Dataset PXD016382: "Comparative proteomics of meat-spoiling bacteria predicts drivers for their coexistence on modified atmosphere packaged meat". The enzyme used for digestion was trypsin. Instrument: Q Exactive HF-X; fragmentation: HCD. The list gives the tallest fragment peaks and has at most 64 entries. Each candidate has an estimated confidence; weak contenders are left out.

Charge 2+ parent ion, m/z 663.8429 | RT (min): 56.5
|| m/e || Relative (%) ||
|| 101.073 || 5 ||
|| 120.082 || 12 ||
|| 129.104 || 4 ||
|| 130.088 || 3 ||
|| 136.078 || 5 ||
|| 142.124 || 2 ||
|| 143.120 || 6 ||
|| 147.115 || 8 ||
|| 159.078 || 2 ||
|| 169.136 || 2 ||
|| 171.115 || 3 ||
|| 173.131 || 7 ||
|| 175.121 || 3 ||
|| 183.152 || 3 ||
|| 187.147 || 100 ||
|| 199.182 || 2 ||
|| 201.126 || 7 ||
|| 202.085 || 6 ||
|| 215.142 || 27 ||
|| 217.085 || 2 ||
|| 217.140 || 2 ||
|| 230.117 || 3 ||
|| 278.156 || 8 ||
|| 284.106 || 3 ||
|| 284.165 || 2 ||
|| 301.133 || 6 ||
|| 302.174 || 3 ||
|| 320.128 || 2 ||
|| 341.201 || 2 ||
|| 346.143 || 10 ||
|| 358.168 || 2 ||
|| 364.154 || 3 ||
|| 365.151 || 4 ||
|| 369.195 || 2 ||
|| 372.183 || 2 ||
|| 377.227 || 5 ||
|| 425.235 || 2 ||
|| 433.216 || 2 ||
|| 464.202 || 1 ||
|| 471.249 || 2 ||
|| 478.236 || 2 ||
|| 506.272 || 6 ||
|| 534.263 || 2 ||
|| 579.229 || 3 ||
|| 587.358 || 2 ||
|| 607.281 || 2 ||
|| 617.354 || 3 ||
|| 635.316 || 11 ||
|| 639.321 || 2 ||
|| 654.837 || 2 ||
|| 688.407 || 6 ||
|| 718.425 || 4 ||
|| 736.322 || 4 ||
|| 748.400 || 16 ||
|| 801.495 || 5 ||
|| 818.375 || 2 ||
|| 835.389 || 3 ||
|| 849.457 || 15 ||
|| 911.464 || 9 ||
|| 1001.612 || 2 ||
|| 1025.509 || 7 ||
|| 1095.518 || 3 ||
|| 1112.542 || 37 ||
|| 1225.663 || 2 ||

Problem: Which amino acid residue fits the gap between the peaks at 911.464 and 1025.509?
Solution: With a residue mass of 114.043, asparagine (N) matches the gap of 114.045.

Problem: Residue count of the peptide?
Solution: 11 residues long.

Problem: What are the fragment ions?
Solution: 129.104 = y1-H2O; 130.088 = y1-NH3; 136.078 = imm(Y); 147.115 = y1; 173.131 = int. LS-CO; 187.147 = a2; 201.126 = int. LS; 202.085 = int. SN; 215.142 = b2; 278.156 = y2; 284.165 = b3-H2O; 302.174 = b3; 365.151 = int. SNY; 372.183 = int. LEE; 377.227 = y3; 471.249 = int. LEEV; 478.236 = int. LSNY; 506.272 = y4; 635.316 = y5; 654.837 = p-H2O 2+; 748.400 = y6; 911.464 = y7; 1025.509 = y8; 1095.518 = y9-NH3; 1112.542 = y9

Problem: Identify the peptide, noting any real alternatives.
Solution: TLSNYLEEVMK
How sure: 99%

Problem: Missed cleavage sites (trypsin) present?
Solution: No site was missed.

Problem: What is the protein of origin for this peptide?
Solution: Phosphoketolase family protein (KII88_08430, A0AB35G1H8, Leuconostoc gelidum), residues 417 to 427; number of other genes with the same peptide: 1.

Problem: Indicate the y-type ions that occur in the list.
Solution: y1, y2, y3, y4, y5, y6, y7, y8 and y9.